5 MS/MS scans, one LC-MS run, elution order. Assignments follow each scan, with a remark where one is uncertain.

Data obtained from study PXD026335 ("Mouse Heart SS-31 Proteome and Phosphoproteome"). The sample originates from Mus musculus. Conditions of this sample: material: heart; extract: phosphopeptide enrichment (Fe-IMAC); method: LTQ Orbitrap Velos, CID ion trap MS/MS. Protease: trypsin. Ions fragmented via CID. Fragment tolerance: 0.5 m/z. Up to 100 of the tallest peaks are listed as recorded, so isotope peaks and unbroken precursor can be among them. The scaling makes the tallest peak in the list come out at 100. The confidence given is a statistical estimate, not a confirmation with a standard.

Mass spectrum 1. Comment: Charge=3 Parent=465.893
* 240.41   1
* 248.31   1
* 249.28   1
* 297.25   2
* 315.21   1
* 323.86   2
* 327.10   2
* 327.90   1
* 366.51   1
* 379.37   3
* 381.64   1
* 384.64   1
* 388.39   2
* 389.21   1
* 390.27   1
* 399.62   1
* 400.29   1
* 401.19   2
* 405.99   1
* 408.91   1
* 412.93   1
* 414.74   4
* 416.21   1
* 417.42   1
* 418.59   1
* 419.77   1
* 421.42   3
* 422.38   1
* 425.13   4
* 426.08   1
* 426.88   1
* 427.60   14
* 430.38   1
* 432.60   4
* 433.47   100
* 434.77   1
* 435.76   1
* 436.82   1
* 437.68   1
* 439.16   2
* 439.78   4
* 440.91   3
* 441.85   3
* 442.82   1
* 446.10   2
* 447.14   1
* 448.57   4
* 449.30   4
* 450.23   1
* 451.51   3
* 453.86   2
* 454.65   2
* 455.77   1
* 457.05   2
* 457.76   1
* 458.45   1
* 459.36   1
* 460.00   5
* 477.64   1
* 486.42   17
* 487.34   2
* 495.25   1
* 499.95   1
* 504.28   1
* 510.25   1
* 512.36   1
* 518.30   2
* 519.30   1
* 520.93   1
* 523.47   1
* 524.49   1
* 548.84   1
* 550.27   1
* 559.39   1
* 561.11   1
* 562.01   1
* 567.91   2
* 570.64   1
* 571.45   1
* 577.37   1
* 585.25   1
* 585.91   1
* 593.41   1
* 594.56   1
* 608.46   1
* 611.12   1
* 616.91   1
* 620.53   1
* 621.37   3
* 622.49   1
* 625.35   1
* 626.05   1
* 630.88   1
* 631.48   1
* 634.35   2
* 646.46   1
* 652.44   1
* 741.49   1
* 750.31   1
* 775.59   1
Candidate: TRS[Phospho]PVEKENQK
Match probability: 80%
Not ruled out: T[Phospho]RSPVEKENQK (confidence 15%)
The doubt is over which residue is modified.
Protein: Peptidyl-prolyl cis-trans isomerase G (Ppig, A2AR02) | Species: Mus musculus
Fragment assignments, assuming the first:
mz,ion
425.13,b3
426.08,b3+i
433.47,p-98(3+)
439.78,b7(2+)
486.42,y8(2+)
518.30,y4
519.30,y4+i
621.37,b5
622.49,b5+i

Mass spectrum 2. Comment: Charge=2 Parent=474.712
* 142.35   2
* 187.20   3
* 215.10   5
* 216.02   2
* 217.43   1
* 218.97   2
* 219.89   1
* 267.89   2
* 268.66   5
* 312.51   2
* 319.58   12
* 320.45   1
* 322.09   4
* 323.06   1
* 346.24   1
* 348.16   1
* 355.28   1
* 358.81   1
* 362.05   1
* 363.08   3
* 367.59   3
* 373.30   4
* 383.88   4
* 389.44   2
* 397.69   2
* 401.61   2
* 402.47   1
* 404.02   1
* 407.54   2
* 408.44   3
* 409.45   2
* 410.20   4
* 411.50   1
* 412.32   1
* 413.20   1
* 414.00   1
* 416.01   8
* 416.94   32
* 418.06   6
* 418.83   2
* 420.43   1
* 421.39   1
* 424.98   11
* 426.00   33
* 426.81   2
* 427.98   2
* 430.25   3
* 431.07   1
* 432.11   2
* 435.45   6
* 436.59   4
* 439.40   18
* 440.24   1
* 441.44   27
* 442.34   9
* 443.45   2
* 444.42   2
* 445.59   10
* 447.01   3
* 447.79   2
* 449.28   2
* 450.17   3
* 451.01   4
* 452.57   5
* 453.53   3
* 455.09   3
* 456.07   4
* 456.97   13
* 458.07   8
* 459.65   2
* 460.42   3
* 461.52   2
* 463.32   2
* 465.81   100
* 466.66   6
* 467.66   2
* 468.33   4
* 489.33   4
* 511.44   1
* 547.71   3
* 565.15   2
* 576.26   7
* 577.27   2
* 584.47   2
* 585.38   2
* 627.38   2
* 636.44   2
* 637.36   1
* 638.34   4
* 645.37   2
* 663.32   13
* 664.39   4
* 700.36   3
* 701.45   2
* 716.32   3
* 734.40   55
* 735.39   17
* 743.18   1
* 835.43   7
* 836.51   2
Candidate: ITASSS[Phospho]FR
Match probability: 80%
Not ruled out: ITASS[Phospho]SFR (confidence 20%)
The doubt is over which residue is modified.
Protein: Endophilin-A2 (Sh3gl1, Q62419) | Species: Mus musculus
Fragment assignments, assuming the first:
mz,ion
187.20,a2
215.10,b2
373.30,b4
426.00,p-98(2+)
460.42,b5
465.81,p-18(2+)
489.33,y3
576.26,y4
577.27,y4+i
636.44,y6-98
663.32,y5
664.39,y5+i
716.32,y6-18
734.40,y6
735.39,y6+i
835.43,y7
836.51,y7+i

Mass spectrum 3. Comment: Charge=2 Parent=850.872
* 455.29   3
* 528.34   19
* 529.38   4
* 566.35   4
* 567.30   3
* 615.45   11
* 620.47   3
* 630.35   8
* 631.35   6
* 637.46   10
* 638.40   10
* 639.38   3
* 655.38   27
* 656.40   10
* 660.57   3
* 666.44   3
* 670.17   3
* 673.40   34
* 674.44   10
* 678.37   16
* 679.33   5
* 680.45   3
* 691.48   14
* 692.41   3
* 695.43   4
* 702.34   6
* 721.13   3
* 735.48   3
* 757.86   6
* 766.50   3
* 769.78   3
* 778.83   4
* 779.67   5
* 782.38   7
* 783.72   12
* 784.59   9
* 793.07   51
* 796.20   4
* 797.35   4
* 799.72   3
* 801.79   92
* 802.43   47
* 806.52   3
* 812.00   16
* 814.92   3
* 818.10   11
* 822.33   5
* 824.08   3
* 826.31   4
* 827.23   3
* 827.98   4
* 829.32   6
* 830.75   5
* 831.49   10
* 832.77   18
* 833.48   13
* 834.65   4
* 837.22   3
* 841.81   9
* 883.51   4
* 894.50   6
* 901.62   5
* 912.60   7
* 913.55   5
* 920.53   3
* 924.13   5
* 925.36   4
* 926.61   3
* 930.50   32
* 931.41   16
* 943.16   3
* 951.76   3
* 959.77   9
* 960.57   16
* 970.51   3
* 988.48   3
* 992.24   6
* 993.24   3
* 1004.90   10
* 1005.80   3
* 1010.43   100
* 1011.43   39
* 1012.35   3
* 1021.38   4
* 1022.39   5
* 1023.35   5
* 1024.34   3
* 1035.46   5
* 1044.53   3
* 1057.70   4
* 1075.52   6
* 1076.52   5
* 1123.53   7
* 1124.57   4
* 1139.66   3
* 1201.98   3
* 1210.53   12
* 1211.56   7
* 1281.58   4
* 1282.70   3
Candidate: GSSSTASLPMSS[Phospho]PQQR
Match probability: 70%
Not ruled out: GSSSTASLPMS[Phospho]SPQQR (confidence 25%)
The doubt is over which residue is modified.
Protein: Popeye domain-containing protein 1 (Popdc1, Q9ES83) | Species: Mus musculus
Fragment assignments, assuming the first:
mz,ion
528.34,y4
529.38,y4+i
673.40,b8-18
674.44,b8-18+i
678.37,y5-17
679.33,y5-17+i
691.48,b8
692.41,b8+i
695.43,y5
782.38,y6
801.79,p-98(2+)
841.81,p-18(2+)
912.60,y8-98
988.48,b11-18
1010.43,y8
1011.43,y8+i
1075.52,b12-98
1076.52,b12-98+i
1123.53,y9
1124.57,y9+i
1210.53,y10
1211.56,y10+i
1281.58,y11
1282.70,y11+i

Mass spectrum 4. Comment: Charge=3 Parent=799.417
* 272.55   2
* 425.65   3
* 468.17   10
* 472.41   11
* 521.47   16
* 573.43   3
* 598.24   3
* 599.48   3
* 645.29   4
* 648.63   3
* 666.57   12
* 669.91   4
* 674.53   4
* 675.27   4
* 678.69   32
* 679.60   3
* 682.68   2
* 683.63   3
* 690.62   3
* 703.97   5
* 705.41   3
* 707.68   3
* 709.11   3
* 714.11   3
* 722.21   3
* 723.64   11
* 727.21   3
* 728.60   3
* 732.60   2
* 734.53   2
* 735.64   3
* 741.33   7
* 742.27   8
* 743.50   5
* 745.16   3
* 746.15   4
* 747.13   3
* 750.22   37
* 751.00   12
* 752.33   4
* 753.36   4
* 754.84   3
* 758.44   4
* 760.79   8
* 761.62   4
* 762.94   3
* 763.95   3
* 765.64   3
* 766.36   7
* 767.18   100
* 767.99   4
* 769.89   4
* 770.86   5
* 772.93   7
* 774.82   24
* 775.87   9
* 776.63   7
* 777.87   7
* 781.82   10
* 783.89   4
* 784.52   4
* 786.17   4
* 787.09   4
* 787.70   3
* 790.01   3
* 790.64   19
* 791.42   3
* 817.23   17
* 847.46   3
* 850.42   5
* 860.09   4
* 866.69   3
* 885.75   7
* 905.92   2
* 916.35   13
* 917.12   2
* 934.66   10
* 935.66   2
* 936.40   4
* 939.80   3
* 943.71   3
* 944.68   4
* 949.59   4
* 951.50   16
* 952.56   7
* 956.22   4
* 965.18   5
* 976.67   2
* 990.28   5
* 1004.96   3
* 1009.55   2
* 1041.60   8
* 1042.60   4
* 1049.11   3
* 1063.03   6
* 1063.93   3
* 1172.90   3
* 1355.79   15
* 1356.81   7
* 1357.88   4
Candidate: SSILQHERPPPLPPTPT[Phospho]PVPR
Match probability: 55%
Not ruled out: SSILQHERPPPLPPT[Phospho]PTPVPR (confidence 35%)
The doubt is over which residue is modified.
Fragment assignments, assuming the first:
mz,ion
468.17,y4
472.41,y9-98(2+)
521.47,y9(2+)
678.69,b12(2+)
723.64,y13(2+)
767.18,p-98(3+)
817.23,y15-98(2+) or b15-18(2+)
847.46,y7
916.35,b17-98(2+)
934.66,y16(2+)
943.71,y9-98
951.50,b8
952.56,b8+i
1041.60,y9
1042.60,y9+i
1355.79,b12
1356.81,b12+i

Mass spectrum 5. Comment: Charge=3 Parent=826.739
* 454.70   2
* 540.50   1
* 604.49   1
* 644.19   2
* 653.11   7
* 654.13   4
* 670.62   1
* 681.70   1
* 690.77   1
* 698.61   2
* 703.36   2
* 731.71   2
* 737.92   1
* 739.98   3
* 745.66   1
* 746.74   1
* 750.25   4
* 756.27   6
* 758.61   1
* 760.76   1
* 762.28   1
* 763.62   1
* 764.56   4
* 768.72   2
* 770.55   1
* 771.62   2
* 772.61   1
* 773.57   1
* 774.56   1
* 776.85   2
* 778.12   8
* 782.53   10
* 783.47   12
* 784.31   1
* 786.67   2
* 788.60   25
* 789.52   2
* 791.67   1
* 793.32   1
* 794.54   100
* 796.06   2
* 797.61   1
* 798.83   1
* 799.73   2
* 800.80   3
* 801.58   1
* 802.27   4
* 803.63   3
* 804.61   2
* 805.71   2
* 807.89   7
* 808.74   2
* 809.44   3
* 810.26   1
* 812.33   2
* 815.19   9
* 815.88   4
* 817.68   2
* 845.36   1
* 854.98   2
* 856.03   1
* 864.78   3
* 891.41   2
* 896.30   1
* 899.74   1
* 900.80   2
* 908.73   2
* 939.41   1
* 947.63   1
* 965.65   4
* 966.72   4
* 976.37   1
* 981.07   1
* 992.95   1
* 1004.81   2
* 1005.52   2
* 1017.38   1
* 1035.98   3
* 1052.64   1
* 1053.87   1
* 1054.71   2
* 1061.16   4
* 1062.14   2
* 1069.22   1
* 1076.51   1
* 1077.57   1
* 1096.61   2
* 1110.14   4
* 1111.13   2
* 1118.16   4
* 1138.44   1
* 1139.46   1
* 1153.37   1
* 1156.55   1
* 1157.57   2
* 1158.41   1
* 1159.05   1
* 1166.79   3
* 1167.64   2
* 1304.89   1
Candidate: DQQRGSFSS[Phospho]TPELGHTSPLLLK
Match probability: 50%
Not ruled out: DQQRGSFS[Phospho]STPELGHTSPLLLK (confidence 20%); DQQRGSFSST[Phospho]PELGHTSPLLLK (confidence 15%); DQQRGS[Phospho]FSSTPELGHTSPLLLK (confidence 10%)
The doubt is over which residue is modified.
Protein: Cardiomyopathy-associated protein 5 (Cmya5, E9QLJ0) | Species: Mus musculus
Fragment assignments, assuming the first:
mz,ion
653.11,y12(2+)
778.12,y14-18(2+) or b21(3+)
782.53,y21-18(3+)
788.60,y21(3+)
794.54,p-98(3+)
802.27,b7-17
805.71,b15-98(2+)
965.65,y9
1061.16,b20-98(2+)
1110.14,b20(2+)
1166.79,b21(2+)